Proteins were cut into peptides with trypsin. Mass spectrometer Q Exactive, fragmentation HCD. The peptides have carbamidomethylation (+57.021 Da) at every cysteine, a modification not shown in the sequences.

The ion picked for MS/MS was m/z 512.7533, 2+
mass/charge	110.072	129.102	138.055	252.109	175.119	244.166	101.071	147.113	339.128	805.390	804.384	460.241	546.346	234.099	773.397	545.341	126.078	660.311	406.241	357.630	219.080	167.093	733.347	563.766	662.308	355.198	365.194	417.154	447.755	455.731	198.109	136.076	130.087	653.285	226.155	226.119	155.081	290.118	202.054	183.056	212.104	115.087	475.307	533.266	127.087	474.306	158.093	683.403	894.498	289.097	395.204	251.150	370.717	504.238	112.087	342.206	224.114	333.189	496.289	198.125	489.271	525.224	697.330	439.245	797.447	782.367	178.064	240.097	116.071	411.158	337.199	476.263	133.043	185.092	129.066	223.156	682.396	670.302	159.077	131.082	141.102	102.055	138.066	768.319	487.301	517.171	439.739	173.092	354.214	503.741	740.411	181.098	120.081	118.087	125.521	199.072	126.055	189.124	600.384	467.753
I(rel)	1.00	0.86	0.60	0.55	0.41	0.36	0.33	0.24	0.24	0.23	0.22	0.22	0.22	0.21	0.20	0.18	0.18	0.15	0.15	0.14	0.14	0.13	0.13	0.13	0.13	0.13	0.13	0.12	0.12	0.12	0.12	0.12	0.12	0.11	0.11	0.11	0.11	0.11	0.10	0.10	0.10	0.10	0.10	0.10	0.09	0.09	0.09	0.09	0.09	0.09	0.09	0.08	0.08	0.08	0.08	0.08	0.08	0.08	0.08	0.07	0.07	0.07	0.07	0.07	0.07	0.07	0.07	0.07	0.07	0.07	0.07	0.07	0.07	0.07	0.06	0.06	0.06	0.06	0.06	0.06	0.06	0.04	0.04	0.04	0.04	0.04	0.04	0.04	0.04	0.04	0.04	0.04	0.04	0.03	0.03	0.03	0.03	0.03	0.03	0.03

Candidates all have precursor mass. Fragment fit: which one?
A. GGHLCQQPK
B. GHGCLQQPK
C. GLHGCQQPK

A fits best. Matched fragment ions of the b and y series: 9 for A, 6 for B and 6 for C.

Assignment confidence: secure
Annotated peaks: 147.113 is y1; 244.166 is y2; 660.311 is y5; 773.397 is y6; 455.731 is y7^2+; 252.109 is b3; 365.194 is b4; 525.224 is b5; 653.285 is b6; 129.102 is y1-H2O; 130.087 is y1-NH3; 226.155 is y2-H2O; 354.214 is y3-H2O; 355.198 is y3-NH3; 234.099 is b3-H2O; 224.114 is a3; 337.199 is a4; 504.238 is prec-NH3^2+; 417.154 is CQQ internal; 101.071 is imm. Q; 110.072 is imm. H; 133.043 is imm. C(cam)